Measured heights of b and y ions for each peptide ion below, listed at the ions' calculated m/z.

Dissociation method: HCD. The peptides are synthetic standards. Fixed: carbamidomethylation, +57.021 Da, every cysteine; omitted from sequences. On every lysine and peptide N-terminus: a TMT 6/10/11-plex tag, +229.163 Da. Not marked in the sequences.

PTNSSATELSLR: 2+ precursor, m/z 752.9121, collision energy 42
175.119 100 y1
288.203 13 y2
375.235 14 y3
428.271 16 b2
488.319 43 y4
542.314 18 b3
617.362 7 y5
629.346 16 b4
716.378 21 b5
718.409 7 y6
787.415 26 b6
789.446 8 y7
876.479 6 y8
888.462 18 b7
963.511 9 y9
1017.505 25 b8
1077.553 8 y10
1130.589 4 b9
1178.601 7 y11

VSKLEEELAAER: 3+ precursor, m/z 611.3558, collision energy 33
175.119 77 y1
304.162 2 y2
329.239 17 b1
375.199 7 y3
387.268 14 b3 2+
416.271 2 b2
443.810 12 b4 2+
446.236 8 y4
508.331 41 b5 2+
559.320 20 y5
572.853 36 b6 2+
637.374 100 b7 2+
688.362 12 y6
693.916 74 b8 2+
708.898 7 y10 2+
729.434 87 b9 2+
752.414 54 y11 2+
764.953 63 b10 2+
817.405 20 y7
829.474 80 b11 2+
946.448 10 y8
1059.532 9 y9

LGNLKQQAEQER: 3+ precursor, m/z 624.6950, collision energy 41
175.119 100 y1
304.162 9 y2
343.254 31 b1
400.276 17 b2
432.220 36 y3
492.834 46 b5 2+
514.319 48 b3
556.863 27 b6 2+
561.263 11 y4
620.893 30 b7 2+
623.341 6 y8 2+
627.403 18 b4
632.300 19 y5
656.411 15 b8 2+
679.883 5 y9 2+
720.932 17 b9 2+
736.905 3 y10 2+
760.358 13 y6
765.415 18 y11 2+
784.962 5 b10 2+
849.483 17 b11 2+
888.417 17 y7
984.661 2 b5
1245.675 2 y8
1529.823 1 y11

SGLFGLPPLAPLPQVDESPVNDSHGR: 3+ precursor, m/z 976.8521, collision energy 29
232.140 2 y2
369.199 2 y3
441.215 3 y8 2+
456.231 11 y4
484.731 1 y9 2+
487.308 3 b3
571.258 2 y5
634.376 4 b4
656.300 4 y12 2+
685.301 3 y6
691.398 21 b5
768.856 39 y14 2+
804.482 100 b6
825.398 1 y15 2+
873.924 7 y16 2+
881.422 17 y8
901.534 3 b7
909.442 3 y17 2+
968.454 11 y9
1063.037 6 y20 2+
1097.497 11 y10
1111.671 9 b9
1182.708 29 b10
1212.524 16 y11
1311.592 12 y12
1392.845 12 b12
1439.651 3 y13
1536.704 37 y14
1649.788 3 y15
1746.841 14 y16
1817.878 2 y17

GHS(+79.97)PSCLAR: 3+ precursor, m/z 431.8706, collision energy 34
175.119 72 y1
212.629 41 b2 2+
246.156 24 y2
260.139 6 y4 2+
287.192 26 b1
296.128 13 b3 2+
352.181 34 y6 2+
359.240 39 y3
424.251 51 b2
519.271 89 y4
606.303 100 y5
703.356 42 y6

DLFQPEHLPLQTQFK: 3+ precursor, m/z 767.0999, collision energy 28
345.197 2 b1
376.276 7 y1
440.758 2 y5 2+
458.281 2 b2
523.344 10 y2
545.827 29 y7 2+
548.785 100 b7 2+
602.369 9 y8 2+
605.327 57 b8 2+
651.403 7 y3
653.853 3 b9 2+
670.898 3 y9 2+
710.395 6 b10 2+
733.408 14 b4
735.419 1 y10 2+
752.450 12 y4
774.425 5 b11 2+
783.946 2 y11 2+
824.948 1 b12 2+
880.509 5 y5
888.978 1 b13 2+
959.504 9 b6
993.593 2 y6
1090.646 29 y7
1096.562 4 b7
1203.730 2 y8
1209.646 4 b8

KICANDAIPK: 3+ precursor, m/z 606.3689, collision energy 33
237.168 9 y2 2+
294.218 3 b1 2+
350.760 4 b2 2+
376.276 6 y1
430.775 9 b3 2+
466.294 6 b4 2+
473.328 100 y2
523.315 10 b5 2+
580.829 100 b6 2+
586.413 8 y3
587.428 3 b1
615.839 8 y9 2+
616.347 93 b7 2+
657.450 13 y4
672.889 48 b8 2+
700.512 1 b2
772.477 3 y5
886.520 3 y6
931.580 1 b4
957.557 2 y7
1117.587 1 y8
1160.650 4 b6
1230.671 1 y9
1231.687 6 b7
1344.771 8 b8

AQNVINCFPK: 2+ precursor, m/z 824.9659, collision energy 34
301.207 23 b1
376.276 12 y1
429.266 21 b2
473.328 100 y2
543.309 35 b3
620.397 16 y3
642.377 41 b4
755.461 25 b5
780.428 12 y4
869.504 14 b6
894.471 20 y5
1007.555 14 y6
1029.535 11 b7
1106.623 3 y7
1176.603 10 b8
1220.666 4 y8
1348.724 2 y9

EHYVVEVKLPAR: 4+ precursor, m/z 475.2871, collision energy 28
175.119 4 y1
248.639 9 b2 2+
330.171 33 b3 2+
343.209 5 y3
359.213 4 b1
379.705 21 b4 2+
407.279 6 y5 2+
429.240 5 b5 2+
456.813 16 y6 2+
481.618 4 b8 3+
493.761 4 b6 2+
496.272 49 b2
521.335 39 y7 2+
570.869 100 y8 2+
620.403 37 y9 2+
659.335 11 b3
701.935 6 y10 2+
758.403 3 b4

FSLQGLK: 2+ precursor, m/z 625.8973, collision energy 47
376.276 90 y1
377.239 78 b1
464.271 100 b2
489.360 19 y2
546.381 46 y3
577.355 36 b3
674.440 16 y4
705.413 25 b4
762.435 19 b5
787.524 5 y5
874.556 7 y6
875.519 5 b6